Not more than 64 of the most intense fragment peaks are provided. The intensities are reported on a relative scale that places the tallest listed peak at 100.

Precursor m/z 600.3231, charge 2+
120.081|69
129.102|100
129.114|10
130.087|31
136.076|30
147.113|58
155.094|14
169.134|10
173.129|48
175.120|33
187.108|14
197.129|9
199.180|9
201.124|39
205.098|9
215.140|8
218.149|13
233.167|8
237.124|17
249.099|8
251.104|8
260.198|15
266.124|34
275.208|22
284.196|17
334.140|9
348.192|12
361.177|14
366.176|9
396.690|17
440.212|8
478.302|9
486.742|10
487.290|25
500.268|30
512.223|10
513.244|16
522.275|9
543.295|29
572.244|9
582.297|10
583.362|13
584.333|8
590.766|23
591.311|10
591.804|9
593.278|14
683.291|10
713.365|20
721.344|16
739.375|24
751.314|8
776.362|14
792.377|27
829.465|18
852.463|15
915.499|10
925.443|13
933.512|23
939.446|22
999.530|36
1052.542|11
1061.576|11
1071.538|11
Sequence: TVFLHDPDKK (99%)
Modified residues: none | Formula: C55H86N14O16 | Mass error: -2.5 ppm | Residues the ladder does not order: T1-V2, H5-D6, P7-D8
Explained peaks: 120.081 immonium F, 129.102 y1-H2O, 130.087 y1-NH3, 147.113 y1, 173.129 a2, 201.124 b2, 275.208 y2, 348.192 b3, 366.176 internal LHD, 487.290 y4, 500.268 y8 2+, 513.244 internal FLHD, 713.365 b6, 739.375 y6, 852.463 y7, 925.443 b8, 999.530 y8

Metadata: Peptides were produced with trypsin as the protease. Peptides were fragmented with HCD and the spectra were recorded on LTQ Orbitrap Elite.